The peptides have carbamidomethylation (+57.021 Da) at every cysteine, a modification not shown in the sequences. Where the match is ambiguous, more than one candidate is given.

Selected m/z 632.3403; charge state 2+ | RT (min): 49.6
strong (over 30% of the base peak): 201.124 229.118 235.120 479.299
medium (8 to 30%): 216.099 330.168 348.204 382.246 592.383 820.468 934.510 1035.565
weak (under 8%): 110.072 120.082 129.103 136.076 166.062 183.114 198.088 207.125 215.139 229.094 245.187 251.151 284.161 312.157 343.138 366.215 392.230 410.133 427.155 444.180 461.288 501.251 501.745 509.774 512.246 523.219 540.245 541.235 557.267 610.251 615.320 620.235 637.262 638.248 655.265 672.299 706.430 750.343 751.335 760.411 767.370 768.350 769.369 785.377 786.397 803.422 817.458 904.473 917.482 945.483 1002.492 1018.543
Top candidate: DLTNNNIPHLL, 99%
Theoretical neutral mass: 1262.6619 Da
Error: +3.3 ppm
Organism: Homo sapiens
Annotation: 110.072 [imm H], 198.088 [TN-H2O internal], 201.124 [a2], 207.125 [PH-CO internal], 215.139 [LT internal], 216.099 [TN internal], 229.094 [NN internal], 229.118 [b2], 235.120 [PH internal], 245.187 [y2], 251.151 [HL internal], 312.157 [b3-H2O], 330.168 [b3], 343.138 [NNN internal], 348.204 [IPH internal], 382.246 [y3], 461.288 [y4-H2O], 479.299 [y4], 501.251 [b9-H2O²⁺], 501.745 [b9-NH3²⁺], 509.774 [y9-NH3²⁺], 540.245 [b5-H2O], 541.235 [b5-NH3], 592.383 [y5], 655.265 [b6-NH3], 672.299 [b6], 706.430 [y6], 767.370 [b7-H2O], 768.350 [b7-NH3], 785.377 [b7], 820.468 [y7], 917.482 [y8-NH3], 934.510 [y8], 1018.543 [y9-NH3], 1035.565 [y9]

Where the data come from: Species of origin: Homo sapiens. Tandem mass spectra were obtained by HCD.